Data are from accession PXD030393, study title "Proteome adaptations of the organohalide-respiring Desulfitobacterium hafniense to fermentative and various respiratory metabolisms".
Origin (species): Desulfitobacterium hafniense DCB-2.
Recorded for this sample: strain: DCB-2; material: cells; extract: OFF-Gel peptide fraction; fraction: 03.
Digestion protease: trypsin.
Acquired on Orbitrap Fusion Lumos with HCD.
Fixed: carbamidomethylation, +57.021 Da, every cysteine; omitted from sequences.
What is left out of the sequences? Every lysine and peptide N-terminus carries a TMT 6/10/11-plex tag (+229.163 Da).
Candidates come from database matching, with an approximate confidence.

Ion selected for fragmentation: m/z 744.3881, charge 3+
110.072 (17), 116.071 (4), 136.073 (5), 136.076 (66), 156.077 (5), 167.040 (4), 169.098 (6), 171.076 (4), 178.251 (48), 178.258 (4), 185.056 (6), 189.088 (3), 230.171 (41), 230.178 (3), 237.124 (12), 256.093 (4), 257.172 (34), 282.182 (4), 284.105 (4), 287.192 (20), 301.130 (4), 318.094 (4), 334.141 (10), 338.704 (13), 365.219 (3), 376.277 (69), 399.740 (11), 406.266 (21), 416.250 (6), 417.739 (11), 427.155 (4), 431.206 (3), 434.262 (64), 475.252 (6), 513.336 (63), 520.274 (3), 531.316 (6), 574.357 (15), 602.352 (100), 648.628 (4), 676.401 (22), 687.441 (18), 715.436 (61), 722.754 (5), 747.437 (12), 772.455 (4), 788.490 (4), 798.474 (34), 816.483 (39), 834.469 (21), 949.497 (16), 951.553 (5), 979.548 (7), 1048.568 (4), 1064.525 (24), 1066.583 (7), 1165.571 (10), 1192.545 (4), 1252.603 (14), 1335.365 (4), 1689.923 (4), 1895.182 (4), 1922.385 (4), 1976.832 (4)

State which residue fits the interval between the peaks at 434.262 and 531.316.
The two peaks differ by 97.054; this matches proline (P), residue mass 97.053.

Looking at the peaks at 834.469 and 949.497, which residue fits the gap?
Peak-to-peak difference 115.028; matches aspartate (D), residue mass 115.027.

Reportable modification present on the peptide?
Yes. Reportable: deamidation on N10.

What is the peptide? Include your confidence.
#1 GFPAITYSTN[Deamidated]DSAYHK (confidence 0.99)

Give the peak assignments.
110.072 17 imm(H)
116.071 4 n/a
136.073 5 n/a
136.076 66 imm(Y)
156.077 5 n/a
167.040 4 n/a
169.098 6 int PA
171.076 4 int ST-H2O
178.251 48 n/a
178.258 4 n/a
185.056 6 n/a
189.088 3 int ST
230.171 41 tag ion
230.178 3 n/a
237.124 12 n/a
256.093 4 n/a
257.172 34 y2++
282.182 4 int PAI
284.105 4 n/a
287.192 20 b1+
301.130 4 int YH
318.094 4 int N[Deamidated]DS
334.141 10 n/a
338.704 13 y3++
365.219 3 n/a
376.277 69 y1+
399.740 11 n/a
406.266 21 a2+
416.250 6 b2-H2O+
417.739 11 y5++
427.155 4 n/a
431.206 3 n/a
434.262 64 b2+
475.252 6 y6++
513.336 63 y2+
520.274 3 n/a
531.316 6 b3+
574.357 15 a4+
602.352 100 b4+
648.628 4 n/a
676.401 22 y3+
687.441 18 a5+
715.436 61 b5+
722.754 5 n/a
747.437 12 y4+
772.455 4 n/a
788.490 4 a6+
798.474 34 b6-H2O+
816.483 39 b6+
834.469 21 y5+
949.497 16 y6+
951.553 5 a7+
979.548 7 b7+
1048.568 4 b8-H2O+
1064.525 24 y7+
1066.583 7 b8+
1165.571 10 y8+
1192.545 4 n/a
1252.603 14 y9+
1335.365 4 n/a
1689.923 4 n/a
1895.182 4 n/a
1922.385 4 n/a
1976.832 4 n/a

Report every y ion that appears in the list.
y1, y2, y3, y4, y5, y6, y7, y8 and y9.

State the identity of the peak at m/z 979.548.
Peak at m/z 979.548, assigned b7+: the first 7 residues (GFPAITY), charge 1+.

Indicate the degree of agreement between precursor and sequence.
The calculated m/z comes out at 744.3843, for an error of +5.0 ppm.